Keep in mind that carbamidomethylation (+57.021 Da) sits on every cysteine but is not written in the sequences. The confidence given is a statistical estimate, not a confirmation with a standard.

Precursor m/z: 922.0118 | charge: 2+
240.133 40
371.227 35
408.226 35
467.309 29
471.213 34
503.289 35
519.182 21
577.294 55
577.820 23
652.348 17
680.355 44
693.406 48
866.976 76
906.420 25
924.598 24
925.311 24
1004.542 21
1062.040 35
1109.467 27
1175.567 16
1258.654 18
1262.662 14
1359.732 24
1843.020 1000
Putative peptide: IIGSIPSDKEIIFAPDK, probability 90%
Error: -2.6 ppm
Bond coverage: 4 of 16
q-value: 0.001
Protein match: Quinolinate synthase (nadA, A5FCK1)
Position in protein: 135-151
Taxon: Flavobacterium johnsoniae
Peak labels:
577.294	y5
1262.662	y11
1359.732	y12
680.355	y12++
371.227	b4
1843.020	precursor

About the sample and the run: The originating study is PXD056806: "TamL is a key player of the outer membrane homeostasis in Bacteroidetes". Derived from Flavobacterium johnsoniae. Sample details: medium: CYE medium. The digesting enzyme was trypsin. Instrument of acquisition: timsTOF Pro.